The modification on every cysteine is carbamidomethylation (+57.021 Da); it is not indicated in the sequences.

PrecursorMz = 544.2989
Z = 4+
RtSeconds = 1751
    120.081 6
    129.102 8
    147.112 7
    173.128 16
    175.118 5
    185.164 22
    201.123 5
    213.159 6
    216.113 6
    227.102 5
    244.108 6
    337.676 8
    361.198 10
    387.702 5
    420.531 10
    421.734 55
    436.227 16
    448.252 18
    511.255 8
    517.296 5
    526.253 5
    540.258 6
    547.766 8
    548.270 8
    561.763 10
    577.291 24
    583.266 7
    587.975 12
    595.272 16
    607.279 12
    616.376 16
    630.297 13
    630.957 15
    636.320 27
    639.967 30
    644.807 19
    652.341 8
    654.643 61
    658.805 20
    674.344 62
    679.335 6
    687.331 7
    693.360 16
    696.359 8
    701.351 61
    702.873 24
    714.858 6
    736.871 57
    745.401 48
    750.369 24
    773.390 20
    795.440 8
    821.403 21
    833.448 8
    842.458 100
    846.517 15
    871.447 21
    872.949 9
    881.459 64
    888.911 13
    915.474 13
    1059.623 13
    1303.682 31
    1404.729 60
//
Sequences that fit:
  VISIGDGKTEDNVIRPFSVK: strong, 90%
PTMs: none; Calculated monoisotopic mass: 2173.1743 Da; Error: -3.6 ppm; Bonds covered: 8 of 19; Protein: 20 kDa chaperonin, chloroplastic (PPAR00522_LOCUS6160, A0A7S0UWH3); Protein positions: 72-91; Residues the ladder does not order: V1-I2, S3-I4, G5-D6, G7-K8, E10-D11, N12-V13, I14-V19
Ions assigned: 147.112 y1, 846.517 y7, 1059.623 y9, 1303.682 y11, 652.341 y11++, 1404.729 y12, 702.873 y12++, 795.440 y14++, 881.459 y16++, 587.975 y16+++, 213.159 b2, 129.102 y1-H2O, 872.949 y16-NH3++, 185.164 a2, 120.081 immonium F

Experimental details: This sample is of Polytomella sp. SAG 198.80 origin. Conditions of this sample: strain: SAG 198.80; material: cells; medium: HBP medium with butyrate (1 gC/L); time: exponential growth phase. The protein sample was treated with trypsin for digestion. Run on Q Exactive HF.